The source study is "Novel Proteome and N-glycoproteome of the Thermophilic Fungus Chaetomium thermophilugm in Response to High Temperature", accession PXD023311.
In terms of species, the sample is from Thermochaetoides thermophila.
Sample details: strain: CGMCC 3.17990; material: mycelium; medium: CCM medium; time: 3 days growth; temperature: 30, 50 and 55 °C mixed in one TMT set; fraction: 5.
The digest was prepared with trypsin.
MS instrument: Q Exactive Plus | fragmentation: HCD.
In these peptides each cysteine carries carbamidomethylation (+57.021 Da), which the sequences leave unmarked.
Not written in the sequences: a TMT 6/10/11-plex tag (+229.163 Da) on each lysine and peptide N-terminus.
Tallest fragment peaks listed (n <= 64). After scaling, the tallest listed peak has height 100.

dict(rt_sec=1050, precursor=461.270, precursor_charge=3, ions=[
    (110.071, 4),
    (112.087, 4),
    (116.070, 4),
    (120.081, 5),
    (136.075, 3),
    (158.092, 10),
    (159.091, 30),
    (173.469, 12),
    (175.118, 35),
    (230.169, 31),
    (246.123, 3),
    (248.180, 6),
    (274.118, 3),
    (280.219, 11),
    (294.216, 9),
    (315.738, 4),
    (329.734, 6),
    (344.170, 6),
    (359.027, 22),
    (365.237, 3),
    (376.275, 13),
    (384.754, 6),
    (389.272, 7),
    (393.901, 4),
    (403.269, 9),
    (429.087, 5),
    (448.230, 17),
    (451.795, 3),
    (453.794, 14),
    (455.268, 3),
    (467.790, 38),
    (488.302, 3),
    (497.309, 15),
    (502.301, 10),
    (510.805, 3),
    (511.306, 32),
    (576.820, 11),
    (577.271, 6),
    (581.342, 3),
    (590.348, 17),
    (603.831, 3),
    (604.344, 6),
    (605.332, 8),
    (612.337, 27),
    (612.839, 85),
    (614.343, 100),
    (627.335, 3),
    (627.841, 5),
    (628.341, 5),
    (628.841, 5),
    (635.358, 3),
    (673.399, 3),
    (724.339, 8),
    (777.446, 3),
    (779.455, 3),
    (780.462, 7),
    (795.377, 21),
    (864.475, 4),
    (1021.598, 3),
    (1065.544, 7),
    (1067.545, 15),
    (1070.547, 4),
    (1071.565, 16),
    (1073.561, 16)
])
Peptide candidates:
  KAFESWR [99%]
Formula: C59[13C]8H102N14[15N]2O15
Calculated monoisotopic mass: 1380.7920 Da
Share of listed intensity explained: 37%
Cleavages seen: 6 of 6
Order taken from the database: none
Fragment annotation: 175.118 is y1; 448.230 is y3; 577.271 is y4; 724.339 is y5; 795.377 is y6; 294.216 is b1^2+; 329.734 is b2^2+; 403.269 is b3^2+; 467.790 is b4^2+; 1021.598 is b5; 511.306 is b5^2+; 604.344 is b6^2+; 158.092 is y1-NH3; 344.170 is y2-NH3; 502.301 is b5-H2O^2+; 455.268 is parent-H2O^3+; 112.087 is imm. R-NH3; 120.081 is imm. F; 159.091 is imm. W; 230.169 is whole tag